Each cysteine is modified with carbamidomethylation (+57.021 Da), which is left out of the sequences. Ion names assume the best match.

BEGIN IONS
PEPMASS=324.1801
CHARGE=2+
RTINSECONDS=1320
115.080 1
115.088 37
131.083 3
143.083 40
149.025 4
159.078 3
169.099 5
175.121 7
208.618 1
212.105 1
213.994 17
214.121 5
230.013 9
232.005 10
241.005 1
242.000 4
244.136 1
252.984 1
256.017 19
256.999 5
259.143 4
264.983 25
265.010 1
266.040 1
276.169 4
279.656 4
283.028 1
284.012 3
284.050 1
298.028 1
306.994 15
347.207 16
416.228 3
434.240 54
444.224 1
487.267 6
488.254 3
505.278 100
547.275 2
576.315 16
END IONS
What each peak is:
- y1 +R, 175.121
- y2 +T, 276.169
- y3 +A, 347.207
- y4 +S, 434.240
- y5 +A, 505.278
- y6 +A, 576.315
- b2 +AA, 143.083
- b3 +A, 214.121
- y2-NH3, 259.143
- y4-H2O, 416.228
- y4-H2O²⁺, 208.618
- y5-H2O, 487.267
- y5-NH3, 488.254
- y5-H2O²⁺, 244.136
- y6-H2O²⁺, 279.656
- a2, 115.088
- int(AS-CO), 131.083
- int(AS), 159.078
Candidates: {"AAASATR": 0.99}
Modifications: none
Precursor error: +9.0 ppm
Share of listed intensity explained: 70%
Source protein: SWI/SNF complex subunit SMARCC2 (SMARCC2, Q8TAQ2)
Organism: Homo sapiens
Measured neutral mass: 646.346 Da

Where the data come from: Sample from Homo sapiens. Proteins were cut into peptides with trypsin. These are HCD spectra.